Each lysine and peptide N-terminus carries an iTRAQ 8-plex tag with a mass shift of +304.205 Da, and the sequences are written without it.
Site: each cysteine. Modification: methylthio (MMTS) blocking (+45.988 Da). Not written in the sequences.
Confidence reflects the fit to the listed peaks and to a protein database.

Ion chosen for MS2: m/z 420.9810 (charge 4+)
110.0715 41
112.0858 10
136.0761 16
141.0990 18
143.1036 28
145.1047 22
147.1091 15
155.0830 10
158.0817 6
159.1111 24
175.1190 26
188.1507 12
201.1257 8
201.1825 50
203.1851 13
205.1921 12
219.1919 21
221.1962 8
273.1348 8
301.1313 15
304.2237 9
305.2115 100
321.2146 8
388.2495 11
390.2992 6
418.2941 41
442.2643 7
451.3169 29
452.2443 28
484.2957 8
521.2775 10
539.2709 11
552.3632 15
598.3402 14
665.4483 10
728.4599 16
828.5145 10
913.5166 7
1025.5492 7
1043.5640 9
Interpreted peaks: 175.1190 y1, 728.4599 y6, 1043.5640 y9, 452.2443 b1, 539.2709 b2, 484.2957 y4-NH3, 598.3402 y5-NH3, 1025.5492 y9-H2O, 521.2775 b2-H2O, 112.0858 immonium R-NH3, 305.2115 whole tag
Interpretation: M[Oxidation]SVEADINGLRR
Probability correct: 0.90
Formula: C62[13C]7H121N22[15N]O23S
Monoisotopic mass: 1679.8932 Da
Intensity explained: 33%
Neutral mass: 1679.895 Da

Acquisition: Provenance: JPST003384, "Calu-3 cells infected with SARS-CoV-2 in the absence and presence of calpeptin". Species of origin: Homo sapiens. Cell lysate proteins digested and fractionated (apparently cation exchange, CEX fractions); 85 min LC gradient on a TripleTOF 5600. Sample conditions: strain: Calu-3; material: cells. The protease used was trypsin. Instrument | TripleTOF 5600.